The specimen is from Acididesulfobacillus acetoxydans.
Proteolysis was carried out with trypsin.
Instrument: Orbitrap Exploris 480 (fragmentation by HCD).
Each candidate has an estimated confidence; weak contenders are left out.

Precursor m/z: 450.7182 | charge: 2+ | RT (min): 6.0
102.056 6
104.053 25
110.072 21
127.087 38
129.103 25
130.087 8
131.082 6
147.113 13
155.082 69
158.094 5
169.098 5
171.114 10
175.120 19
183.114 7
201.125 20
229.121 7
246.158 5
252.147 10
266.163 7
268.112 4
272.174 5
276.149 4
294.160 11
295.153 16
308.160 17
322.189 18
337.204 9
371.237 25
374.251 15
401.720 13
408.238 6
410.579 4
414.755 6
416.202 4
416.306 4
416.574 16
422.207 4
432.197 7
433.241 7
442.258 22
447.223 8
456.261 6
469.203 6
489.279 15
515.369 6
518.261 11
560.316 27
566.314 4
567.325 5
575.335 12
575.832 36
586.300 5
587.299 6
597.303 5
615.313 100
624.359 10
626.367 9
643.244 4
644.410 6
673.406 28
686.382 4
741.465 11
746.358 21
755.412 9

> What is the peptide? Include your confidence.
GPMPAGNEK, 99%

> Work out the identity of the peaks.
147.113 -> y1 | 447.223 -> y4 | 518.261 -> y5 | 615.313 -> y6 | 308.160 -> y6(2+) | 746.358 -> y7 | 422.207 -> y8(2+) | 155.082 -> b2 | 129.103 -> y1-H2O | 130.087 -> y1-NH3 | 597.303 -> y6-H2O | 268.112 -> b3-H2O | 127.087 -> a2 | 469.203 -> internal-PAGNE | 102.056 -> immonium E | 104.053 -> immonium M

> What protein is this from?
Putative competence-damage inducible protein (cinA, A0A8S0XCI5), residues 108 to 116.

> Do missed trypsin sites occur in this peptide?
No site was missed.